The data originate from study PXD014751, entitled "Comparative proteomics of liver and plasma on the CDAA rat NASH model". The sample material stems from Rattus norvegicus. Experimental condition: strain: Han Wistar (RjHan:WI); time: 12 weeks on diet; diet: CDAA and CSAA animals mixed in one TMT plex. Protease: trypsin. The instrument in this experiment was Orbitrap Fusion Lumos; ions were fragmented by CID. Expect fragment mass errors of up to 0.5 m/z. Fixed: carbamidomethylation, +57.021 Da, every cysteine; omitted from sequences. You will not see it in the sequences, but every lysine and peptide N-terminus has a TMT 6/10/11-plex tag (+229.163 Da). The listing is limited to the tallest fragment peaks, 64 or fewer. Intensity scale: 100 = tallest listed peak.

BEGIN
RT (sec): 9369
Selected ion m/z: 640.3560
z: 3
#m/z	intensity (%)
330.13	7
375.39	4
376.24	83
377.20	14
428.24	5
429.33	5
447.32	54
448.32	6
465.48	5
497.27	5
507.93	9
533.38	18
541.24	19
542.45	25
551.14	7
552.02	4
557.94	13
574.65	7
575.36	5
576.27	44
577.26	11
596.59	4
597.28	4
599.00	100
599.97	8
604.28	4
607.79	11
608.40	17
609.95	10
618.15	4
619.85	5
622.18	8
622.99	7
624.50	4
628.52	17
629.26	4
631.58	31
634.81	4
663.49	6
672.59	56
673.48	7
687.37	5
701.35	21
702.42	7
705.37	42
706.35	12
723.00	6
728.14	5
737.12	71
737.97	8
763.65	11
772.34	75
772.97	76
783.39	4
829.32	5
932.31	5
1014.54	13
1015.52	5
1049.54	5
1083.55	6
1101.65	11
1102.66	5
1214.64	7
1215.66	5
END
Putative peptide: VVICPDTSLEEAK, secure
PTMs: only the fixed ones
Elemental formula: C78[13C]8H145N17[15N]2O27S
Matched intensity: 69%
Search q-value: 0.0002
Species: Rattus norvegicus
Termini: one end was not made by the enzyme
Stretches of unproven order: V1-V2, P5-T7
Peak identities:
mz,ion
376.24,y1+
377.20,y1+ isotope
428.24,b2+
429.33,y2-H2O+
447.32,y2+
507.93,b7++
541.24,b3+
542.45,b8-H2O++
576.27,y3+
577.26,y3+ isotope
599.00,b9-H2O++
607.79,b9++
609.95,y9++
672.59,b10++
687.37,y4-H2O+
701.35,b4+
702.42,b4+ isotope
705.37,y4+
706.35,y4+ isotope
737.12,b11++
763.65,b12-H2O++
772.34,b12++
1014.54,b7+
1015.52,b7+ isotope
1083.55,b8-H2O+
1101.65,b8+
1102.66,b8+ isotope
1214.64,b9+
1215.66,b9+ isotope